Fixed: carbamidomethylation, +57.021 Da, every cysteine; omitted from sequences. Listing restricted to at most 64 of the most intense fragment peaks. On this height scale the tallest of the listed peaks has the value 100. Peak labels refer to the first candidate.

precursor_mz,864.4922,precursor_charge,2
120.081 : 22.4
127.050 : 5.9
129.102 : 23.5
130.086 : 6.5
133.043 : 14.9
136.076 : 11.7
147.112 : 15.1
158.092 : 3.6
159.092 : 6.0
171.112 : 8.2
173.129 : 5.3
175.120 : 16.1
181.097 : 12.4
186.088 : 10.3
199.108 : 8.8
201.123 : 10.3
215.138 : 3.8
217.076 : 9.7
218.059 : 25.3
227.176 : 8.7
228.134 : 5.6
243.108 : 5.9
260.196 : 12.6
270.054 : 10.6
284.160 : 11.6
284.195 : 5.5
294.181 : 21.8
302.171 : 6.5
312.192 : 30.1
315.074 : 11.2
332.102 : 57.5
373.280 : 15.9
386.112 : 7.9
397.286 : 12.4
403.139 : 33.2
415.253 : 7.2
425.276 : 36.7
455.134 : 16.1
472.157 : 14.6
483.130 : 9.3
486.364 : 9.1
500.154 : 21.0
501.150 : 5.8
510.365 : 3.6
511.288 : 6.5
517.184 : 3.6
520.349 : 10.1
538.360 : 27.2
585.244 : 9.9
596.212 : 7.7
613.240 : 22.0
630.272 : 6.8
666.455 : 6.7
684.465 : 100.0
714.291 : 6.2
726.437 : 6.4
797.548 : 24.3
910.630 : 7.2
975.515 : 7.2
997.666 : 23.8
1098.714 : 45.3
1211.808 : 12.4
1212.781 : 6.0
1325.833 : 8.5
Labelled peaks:
mz,ion
147.112,y1 +K
260.196,y2 +L
373.280,y3 +L
486.364,y4 +L
684.465,y6 +PT
797.548,y7 +I
910.630,y8 +I
997.666,y9 +S
1098.714,y10 +T
1325.833,y12 +NL
218.059,b2 +CG
332.102,b3 +N
403.139,b4 +A
517.184,b5 +N
630.272,b6 +L
129.102,y1-H2O
130.086,y1-NH3
666.455,y6-H2O
315.074,b3-NH3
386.112,b4-NH3
500.154,b5-NH3
613.240,b6-NH3
714.291,b7-NH3
133.043,a1
158.092,int NA-CO
171.112,int PT-CO
173.129,int SI-CO
181.097,int PT-H2O
186.088,int NA
199.108,int PT
201.123,int SI
215.138,int LT
227.176,int II
228.134,int NL
243.108,int GNA
284.160,int LTS-H2O
294.181,int IPT-H2O
302.171,int LTS
312.192,int IPT
415.253,int LTSI
425.276,int IIPT
538.360,int PTLLL
Candidate: CGNANLTSIIPTLLLK (99%)
Modified residues: only the fixed ones | Precursor mass error: +2.7 ppm | Backbone bonds with an ion: 13 of 15 | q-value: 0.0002 | Measured neutral mass: 1726.970 Da | Stretches of unproven order: C1-G2, P11-T12

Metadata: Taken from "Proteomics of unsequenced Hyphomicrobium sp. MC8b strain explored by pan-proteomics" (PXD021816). Organism of origin: Hyphomicrobium sp. MC8b. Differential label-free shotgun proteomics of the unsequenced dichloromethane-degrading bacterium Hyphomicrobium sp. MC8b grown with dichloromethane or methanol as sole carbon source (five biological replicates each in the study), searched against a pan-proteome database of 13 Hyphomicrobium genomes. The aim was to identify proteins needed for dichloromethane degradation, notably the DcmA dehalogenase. Conditions of this sample: strain: MC8b; material: cells; medium: mineral minimal medium; time: exponential phase; genome: PRJEB40967. Proteins were cut into peptides with trypsin. MS/MS acquired on Q Exactive HF.